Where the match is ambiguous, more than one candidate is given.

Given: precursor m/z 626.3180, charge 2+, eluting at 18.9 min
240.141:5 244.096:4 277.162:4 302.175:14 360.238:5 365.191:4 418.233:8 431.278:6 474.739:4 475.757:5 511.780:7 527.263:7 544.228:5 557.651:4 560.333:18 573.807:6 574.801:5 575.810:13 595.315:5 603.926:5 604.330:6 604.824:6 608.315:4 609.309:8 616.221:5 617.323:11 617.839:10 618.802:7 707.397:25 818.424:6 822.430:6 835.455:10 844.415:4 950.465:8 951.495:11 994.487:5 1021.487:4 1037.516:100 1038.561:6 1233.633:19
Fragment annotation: 360.238: y2, 431.278: y3, 707.397: y5, 835.455: y6, 418.233: y6 2+, 1037.516: y8, 575.810: y9 2+, 302.175: b3, 818.424: y6-NH3, 617.323: precursor-H2O 2+, 244.096: internal DQ
Top candidate: TLSDQFEAK[+57.0215]R
Match probability: 75%
Lower-ranked matches: something unlisted 25%
Observed mass: 1250.621 Da

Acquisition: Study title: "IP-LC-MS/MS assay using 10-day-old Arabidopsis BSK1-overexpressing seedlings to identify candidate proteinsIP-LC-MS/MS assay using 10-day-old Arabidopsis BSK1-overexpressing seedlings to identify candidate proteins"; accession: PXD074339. Species of origin: Arabidopsis thaliana. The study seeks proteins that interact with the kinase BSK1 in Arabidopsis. The sample: material: seedlings; time: 10 days; extract: anti-GFP immunoprecipitation. Digest: trypsin. Instrument used: timsTOF Pro. Fragmentation used: CID.